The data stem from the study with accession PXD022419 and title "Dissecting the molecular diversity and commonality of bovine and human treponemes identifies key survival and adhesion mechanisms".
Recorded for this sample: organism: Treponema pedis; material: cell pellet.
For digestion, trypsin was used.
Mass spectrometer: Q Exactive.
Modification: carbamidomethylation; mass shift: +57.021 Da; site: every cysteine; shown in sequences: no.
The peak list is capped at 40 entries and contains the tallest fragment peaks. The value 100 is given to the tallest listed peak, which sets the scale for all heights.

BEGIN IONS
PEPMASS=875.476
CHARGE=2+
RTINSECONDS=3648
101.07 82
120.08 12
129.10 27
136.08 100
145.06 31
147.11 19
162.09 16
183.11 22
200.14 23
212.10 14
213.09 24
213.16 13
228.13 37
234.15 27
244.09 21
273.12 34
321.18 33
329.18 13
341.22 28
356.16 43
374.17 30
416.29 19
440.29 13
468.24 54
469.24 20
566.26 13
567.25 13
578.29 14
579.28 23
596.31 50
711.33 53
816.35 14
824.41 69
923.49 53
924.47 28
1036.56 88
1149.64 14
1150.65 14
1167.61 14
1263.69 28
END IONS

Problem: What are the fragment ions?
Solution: 147.11 y1 +K, 234.15 y2 +S, 321.18 y3 +S, 468.24 y4 +F, 596.31 y5 +Q, 711.33 y6 +D, 824.41 y7 +I, 923.49 y8 +V, 1036.56 y9 +L, 1149.64 y10 +I, 1263.69 y11 +N, 145.06 b2 +SG, 273.12 b3 +Q, 374.17 b4 +T, 129.10 y1-H2O, 578.29 y5-H2O, 579.28 y5-NH3, 356.16 b4-H2O, 469.24 b5-H2O, 200.14 int(LN-CO), 213.16 int(LV), 228.13 int(LN), 244.09 int(DQ), 329.18 int(TLN), 341.22 int(LNI), 440.29 int(NILV), 101.07 imm Q, 120.08 imm F, 1150.65 y10 iso1

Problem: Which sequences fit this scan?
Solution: SGQTLNILVIDQFSSK
Confidence: almost certain

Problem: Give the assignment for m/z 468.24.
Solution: At m/z 468.24 the ion is y4, which denotes the last 4 residues (FSSK), charge 1+.

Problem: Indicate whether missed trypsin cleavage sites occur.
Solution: Missed cleavages: none.